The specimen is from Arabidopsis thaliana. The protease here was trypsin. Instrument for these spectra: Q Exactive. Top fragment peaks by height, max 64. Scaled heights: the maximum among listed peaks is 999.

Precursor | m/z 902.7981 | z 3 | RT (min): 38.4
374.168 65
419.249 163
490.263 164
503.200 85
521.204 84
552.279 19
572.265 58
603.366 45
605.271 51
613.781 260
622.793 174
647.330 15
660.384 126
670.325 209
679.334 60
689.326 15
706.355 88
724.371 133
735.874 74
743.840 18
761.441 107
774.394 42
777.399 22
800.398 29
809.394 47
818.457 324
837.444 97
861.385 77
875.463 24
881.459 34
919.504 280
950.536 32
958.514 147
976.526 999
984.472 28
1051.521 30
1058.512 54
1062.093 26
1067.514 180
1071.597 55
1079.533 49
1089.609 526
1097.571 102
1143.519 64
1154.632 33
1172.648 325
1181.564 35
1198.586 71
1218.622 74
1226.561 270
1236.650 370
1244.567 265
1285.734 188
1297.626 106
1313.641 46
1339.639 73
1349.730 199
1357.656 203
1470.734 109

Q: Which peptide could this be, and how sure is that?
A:
* EMLM[+15.9949]PKDPNATIIM[+15.9949]LGTGTGIAPFR: 0.90
* EM[+15.9949]LMPKDPNATIIM[+15.9949]LGTGTGIAPFR: 0.10

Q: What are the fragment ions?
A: [(976.526, "y10"), (1089.609, "y11"), (1236.650, "y12"), (1172.648, "y12-CH4SO"), (818.457, "y8"), (919.504, "y9"), (1226.561, "b11-H2O"), (1244.567, "b11"), (613.781, "b11-H2O^2+"), (670.325, "b12-H2O^2+"), (1357.656, "b12"), (1349.730, "y13"), (1285.734, "y13-CH4SO"), (622.793, "b11^2+"), (958.514, "y10-H2O"), (660.384, "y6"), (1470.734, "b13"), (761.441, "y7"), (503.200, "b4-H2O"), (521.204, "b4"), (861.385, "b7"), (1218.622, "y12-H2O"), (735.874, "b13^2+"), (1339.639, "b12-H2O"), (1143.519, "b10"), (679.334, "b12^2+"), (572.265, "b10^2+"), (1071.597, "y11-H2O"), (809.394, "b14^2+"), (603.366, "y5"), (881.459, "prec-CH4SO^3+"), (800.398, "b14-H2O^2+"), (552.279, "int(PKDPN)")]

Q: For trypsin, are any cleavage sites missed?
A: Missed cleavage count: 1; located after K6.